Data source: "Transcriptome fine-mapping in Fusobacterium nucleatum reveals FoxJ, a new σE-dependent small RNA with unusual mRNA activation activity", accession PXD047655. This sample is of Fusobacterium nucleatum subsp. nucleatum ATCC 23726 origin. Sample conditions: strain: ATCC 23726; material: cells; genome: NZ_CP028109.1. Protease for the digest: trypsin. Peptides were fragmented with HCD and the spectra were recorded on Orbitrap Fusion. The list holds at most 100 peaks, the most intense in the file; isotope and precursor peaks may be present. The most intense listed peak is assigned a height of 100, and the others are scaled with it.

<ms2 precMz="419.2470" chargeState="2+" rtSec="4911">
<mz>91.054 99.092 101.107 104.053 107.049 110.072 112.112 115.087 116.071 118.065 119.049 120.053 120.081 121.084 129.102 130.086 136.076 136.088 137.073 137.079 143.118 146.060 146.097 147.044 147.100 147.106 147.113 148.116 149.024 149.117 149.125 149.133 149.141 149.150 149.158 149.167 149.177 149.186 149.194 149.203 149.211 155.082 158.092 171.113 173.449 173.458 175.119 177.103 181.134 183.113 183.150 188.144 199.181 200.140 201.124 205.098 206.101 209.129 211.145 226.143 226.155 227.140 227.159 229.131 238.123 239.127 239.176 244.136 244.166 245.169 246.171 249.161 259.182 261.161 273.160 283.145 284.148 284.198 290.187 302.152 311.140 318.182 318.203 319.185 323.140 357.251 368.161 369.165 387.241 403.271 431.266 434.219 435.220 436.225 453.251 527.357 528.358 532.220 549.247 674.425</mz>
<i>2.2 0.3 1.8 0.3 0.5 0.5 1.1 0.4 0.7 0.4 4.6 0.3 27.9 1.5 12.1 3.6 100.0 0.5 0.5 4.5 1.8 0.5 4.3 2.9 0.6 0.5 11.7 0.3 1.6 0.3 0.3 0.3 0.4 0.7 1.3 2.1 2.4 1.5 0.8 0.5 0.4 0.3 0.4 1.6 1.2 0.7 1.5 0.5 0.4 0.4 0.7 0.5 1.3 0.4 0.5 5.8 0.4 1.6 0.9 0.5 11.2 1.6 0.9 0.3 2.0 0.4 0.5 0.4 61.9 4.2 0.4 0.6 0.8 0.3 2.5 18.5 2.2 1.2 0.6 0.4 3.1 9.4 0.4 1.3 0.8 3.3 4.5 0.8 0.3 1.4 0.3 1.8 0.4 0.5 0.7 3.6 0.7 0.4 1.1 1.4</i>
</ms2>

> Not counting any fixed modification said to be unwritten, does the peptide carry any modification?
Modifications to report: none.

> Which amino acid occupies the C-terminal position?
K = lysine.

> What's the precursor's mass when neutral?
It comes to 836.479 Da, via (m/z − 1.00728) × 2.

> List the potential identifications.
YFGLIPK
Confidence in the match: 99%

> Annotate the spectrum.
immonium K at 101.107 | immonium F at 120.081 | immonium F M+1 at 121.084 | y(1)-H2O+ at 129.102 | y(1)-NH3+ at 130.086 | immonium Y at 136.076 | immonium Y M+1 at 137.079 | internal GL-CO at 143.118 | y(1)+ at 147.113 | y(1)+ M+1 at 148.116 | internal GL at 171.113 | internal FG-CO at 177.103 | internal IP-CO at 183.150 | internal FG at 205.098 | internal FG M+1 at 206.101 | internal IP at 211.145 | y(2)-H2O+ at 226.155 | y(2)-NH3+ at 227.140 | y(2)-H2O+ M+1 at 227.159 | y(2)+ at 244.166 | y(2)+ M+1 at 245.169 | y(2)+ M+2 at 246.171 | a(2)+ at 283.145 | a(2)+ M+1 at 284.148 | internal GLI at 284.198 | b(2)+ at 311.140 | internal FGL at 318.182 | internal FGL M+1 at 319.185 | y(3)+ at 357.251 | b(3)+ at 368.161 | b(3)+ M+1 at 369.165 | internal FGLI at 431.266 | y(5)+ at 527.357 | y(5)+ M+1 at 528.358 | y(6)+ at 674.425

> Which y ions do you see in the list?
y1, y2, y3, y5 and y6.

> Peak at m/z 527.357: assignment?
m/z 527.357 represents y(5)+, namely the last 5 residues (GLIPK), charge 1+.

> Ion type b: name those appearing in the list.
b2 and b3.

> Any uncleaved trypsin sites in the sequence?
Missed cleavages: none.